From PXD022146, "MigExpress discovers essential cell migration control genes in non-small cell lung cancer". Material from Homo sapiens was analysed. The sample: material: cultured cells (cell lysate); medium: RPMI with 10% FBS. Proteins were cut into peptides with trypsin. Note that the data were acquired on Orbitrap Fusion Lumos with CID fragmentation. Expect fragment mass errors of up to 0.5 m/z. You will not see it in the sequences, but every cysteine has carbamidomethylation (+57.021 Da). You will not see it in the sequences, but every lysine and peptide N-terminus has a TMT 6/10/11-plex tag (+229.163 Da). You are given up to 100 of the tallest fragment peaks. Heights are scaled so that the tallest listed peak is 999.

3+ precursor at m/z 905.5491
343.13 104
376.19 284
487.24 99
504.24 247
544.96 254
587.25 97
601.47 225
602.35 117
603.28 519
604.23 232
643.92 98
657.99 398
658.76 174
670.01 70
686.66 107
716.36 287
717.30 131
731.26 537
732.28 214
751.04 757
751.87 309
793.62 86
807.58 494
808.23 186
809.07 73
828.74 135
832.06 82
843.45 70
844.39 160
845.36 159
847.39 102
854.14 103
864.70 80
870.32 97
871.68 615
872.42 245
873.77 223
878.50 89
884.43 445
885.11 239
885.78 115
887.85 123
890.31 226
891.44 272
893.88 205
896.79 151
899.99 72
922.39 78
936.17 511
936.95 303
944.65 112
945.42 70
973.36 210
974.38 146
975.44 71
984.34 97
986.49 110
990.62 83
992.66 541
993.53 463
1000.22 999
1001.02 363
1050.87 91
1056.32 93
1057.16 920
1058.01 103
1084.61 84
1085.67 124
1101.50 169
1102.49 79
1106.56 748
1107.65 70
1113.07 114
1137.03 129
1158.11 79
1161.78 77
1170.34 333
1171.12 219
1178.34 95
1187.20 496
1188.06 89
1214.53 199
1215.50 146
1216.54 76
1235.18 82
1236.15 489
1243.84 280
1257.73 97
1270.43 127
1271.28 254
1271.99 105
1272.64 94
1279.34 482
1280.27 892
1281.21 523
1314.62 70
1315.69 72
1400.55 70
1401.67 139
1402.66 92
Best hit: LTTADKLLGELQEQIVQK
Probability correct: 99%
Modified residues: only the fixed ones; Chemical formula: C113[13C]12H215N26[15N]3O36; Monoisotopic mass: 2713.6198 Da; Precursor error: +2.1 ppm; Bonds covered: 14 of 17; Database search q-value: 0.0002; Taxon: Homo sapiens; Stretches of unproven order: A4-D5, K6-L7
Ions assigned: 376.19 (y1); 504.24 (y2); 603.28 (y3); 716.36 (y4); 844.39 (y5); 973.36 (y6); 1101.50 (y7); 1214.53 (y8); 1400.55 (y10); 992.66 (y13++); 1085.67 (y15++); 343.13 (b1); 731.26 (b5); 601.47 (b7++); 1314.62 (b8); 657.99 (b8++); 686.66 (b9++); 751.04 (b10++); 807.58 (b11++); 871.68 (b12++); 936.17 (b13++); 1000.22 (b14++); 1106.56 (b16++); 1170.34 (b17++); 487.24 (y2-NH3 or y6++); 604.23 (y3 isotope); 717.30 (y4 isotope); 732.28 (b5 isotope); 974.38 (y6 isotope); 1102.49 (y7 isotope); 1215.50 (y8 isotope); 1315.69 (b8 isotope)